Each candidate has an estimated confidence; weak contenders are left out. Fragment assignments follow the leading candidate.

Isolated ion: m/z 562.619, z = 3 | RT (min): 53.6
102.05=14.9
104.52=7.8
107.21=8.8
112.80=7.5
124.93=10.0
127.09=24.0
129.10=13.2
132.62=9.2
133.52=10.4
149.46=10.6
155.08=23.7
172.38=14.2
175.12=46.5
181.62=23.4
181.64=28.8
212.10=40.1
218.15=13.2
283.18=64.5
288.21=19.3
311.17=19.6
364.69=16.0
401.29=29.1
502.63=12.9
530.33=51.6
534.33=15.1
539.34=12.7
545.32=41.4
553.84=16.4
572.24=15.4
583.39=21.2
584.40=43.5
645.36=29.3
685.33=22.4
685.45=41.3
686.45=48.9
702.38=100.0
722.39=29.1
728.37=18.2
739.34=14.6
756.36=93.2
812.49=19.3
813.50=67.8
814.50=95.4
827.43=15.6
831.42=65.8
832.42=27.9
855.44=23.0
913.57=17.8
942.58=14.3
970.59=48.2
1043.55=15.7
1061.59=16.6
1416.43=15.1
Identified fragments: y1 at 175.12, y2 at 288.21, y3 at 401.29, y4 at 530.33, y5 at 645.36, y6 at 702.38, y7 at 831.42, b5 at 572.24, b6 at 685.33, b7 at 756.36, b8 at 855.44, b7-NH3 at 739.34, a7 at 728.37, a8 at 827.43, immonium E at 102.05
Candidate sequences:
- NEGRDLAVEGN(+0.98)EIIR (firm, 99%)
PTMs: deamidation on N11
Molecular formula: C69H116N22O27
Bonds covered: 10 of 14
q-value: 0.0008
Protein: Ribulose bisphosphate carboxylase large chain (rbcL, O03042)
Order not fixed by the main ion series: N1-D5

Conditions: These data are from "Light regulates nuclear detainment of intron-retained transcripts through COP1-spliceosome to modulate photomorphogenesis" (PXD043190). The sample was taken from Arabidopsis thaliana. Sample conditions: genotype: DCS1 overexpression (YFP tag); treatment: immunoprecipitation bait DCS1 (YFP tag). The digesting enzyme was trypsin. These are HCD spectra acquired on Orbitrap Fusion.